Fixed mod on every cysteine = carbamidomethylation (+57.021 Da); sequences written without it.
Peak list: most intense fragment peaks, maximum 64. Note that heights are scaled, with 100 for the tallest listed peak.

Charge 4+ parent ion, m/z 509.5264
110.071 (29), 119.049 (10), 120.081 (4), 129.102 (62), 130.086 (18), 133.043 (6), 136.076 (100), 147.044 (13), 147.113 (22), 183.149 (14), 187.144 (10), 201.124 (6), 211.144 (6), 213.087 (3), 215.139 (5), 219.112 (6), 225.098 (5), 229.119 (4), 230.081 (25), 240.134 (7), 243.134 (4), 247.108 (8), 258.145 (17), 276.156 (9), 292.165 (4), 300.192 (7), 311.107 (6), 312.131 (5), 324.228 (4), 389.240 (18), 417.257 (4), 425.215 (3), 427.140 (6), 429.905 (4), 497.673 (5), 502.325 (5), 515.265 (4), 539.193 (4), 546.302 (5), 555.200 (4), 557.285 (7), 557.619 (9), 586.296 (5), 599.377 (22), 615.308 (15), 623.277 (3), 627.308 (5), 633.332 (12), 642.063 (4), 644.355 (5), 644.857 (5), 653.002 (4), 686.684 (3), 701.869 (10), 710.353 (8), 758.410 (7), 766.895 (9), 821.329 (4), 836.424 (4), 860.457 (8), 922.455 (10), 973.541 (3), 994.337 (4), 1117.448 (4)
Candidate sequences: no reliable match

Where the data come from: Biological source: Borreliella burgdorferi.